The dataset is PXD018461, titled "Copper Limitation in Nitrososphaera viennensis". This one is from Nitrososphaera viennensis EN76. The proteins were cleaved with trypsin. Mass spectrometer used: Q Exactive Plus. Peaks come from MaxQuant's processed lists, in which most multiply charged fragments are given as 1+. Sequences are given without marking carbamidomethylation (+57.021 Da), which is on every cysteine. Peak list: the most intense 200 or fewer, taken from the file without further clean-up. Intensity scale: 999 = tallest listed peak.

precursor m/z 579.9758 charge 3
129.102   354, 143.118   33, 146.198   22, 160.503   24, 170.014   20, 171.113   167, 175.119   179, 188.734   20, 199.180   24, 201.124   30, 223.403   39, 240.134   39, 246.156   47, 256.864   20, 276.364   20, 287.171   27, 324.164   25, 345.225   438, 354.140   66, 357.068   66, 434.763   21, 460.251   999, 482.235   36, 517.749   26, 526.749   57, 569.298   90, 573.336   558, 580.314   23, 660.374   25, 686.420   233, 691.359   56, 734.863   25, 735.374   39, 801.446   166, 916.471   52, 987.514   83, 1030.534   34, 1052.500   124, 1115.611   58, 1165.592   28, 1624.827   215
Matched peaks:
- y4, 460.25
- y5, 573.34
- y3, 345.23
- y6, 686.42
- y15, 1624.83
- y1, 175.12
- b2, 171.11
- y7, 801.45
- b10, 1052.50
- y9, 987.51
- internal-SHE, 354.14
- y10, 1115.61
- b10++, 526.75
- y12++, 691.36
- y8, 916.47
- y2, 246.16
- internal-SHEK, 482.24
- a2, 143.12
- b11, 1165.59
- y5++, 287.17
- b10-H2O++, 517.75
- internal-VSH, 324.16
Candidate sequences:
#1 LGVSHEKADDLIDVAR - 99%
Matched intensity: 80%; Backbone bonds with an ion: 13 of 15; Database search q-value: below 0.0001; Protein match: Mevalonate kinase (mvk, A0A060HIS7); Position in protein: 261-276